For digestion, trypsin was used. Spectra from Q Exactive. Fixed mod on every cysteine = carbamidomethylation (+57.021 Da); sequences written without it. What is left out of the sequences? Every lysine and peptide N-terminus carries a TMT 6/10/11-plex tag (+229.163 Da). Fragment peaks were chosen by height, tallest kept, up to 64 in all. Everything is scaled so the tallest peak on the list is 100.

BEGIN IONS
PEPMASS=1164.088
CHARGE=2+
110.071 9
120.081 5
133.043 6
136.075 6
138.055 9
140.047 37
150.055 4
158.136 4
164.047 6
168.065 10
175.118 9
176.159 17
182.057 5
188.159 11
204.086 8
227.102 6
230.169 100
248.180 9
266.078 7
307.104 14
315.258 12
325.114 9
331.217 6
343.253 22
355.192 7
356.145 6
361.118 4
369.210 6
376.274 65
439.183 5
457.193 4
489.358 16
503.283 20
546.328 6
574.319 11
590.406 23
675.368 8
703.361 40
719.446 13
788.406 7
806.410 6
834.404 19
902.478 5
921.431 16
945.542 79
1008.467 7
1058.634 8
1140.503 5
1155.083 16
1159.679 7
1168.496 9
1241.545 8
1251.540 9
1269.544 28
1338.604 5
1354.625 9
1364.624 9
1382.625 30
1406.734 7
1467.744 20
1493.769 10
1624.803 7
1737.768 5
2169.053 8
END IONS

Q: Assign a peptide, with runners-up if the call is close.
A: LCAEMSSCTLPEETIK
Estimated probability: 99%

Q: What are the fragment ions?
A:
  376.274 y1
  489.358 y2
  590.406 y3
  719.446 y4
  945.542 y6
  1058.634 y7
  1159.679 y8
  1406.734 y10
  1493.769 y11
  1624.803 y12
  343.253 b1
  503.283 b2
  574.319 b3
  703.361 b4
  834.404 b5
  921.431 b6
  1008.467 b7
  1168.496 b8
  1269.544 b9
  1382.625 b10
  1737.768 b13
  1251.540 b9-H2O
  1364.624 b10-H2O
  315.258 a1
  546.328 a3
  675.368 a4
  806.410 a5
  1140.503 a8
  1241.545 a9
  1354.625 a10
  1155.083 precursor-H2O^2
  227.102 int(PE)
  356.145 int(PEE)
  361.118 int(CAE)
  457.193 int(PEET)
  133.043 imm C(cam)
  230.169 whole tag

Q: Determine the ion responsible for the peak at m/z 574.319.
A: What appears at m/z 574.319 is b3, namely the first 3 residues (LCA), charge 1+.

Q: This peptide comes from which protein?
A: Apoptosis inhibitor 5 (NEMVEDRAFT_v1g133978, A7SVC3), residues 291 to 306 (not unique: other genes encoding it, 1).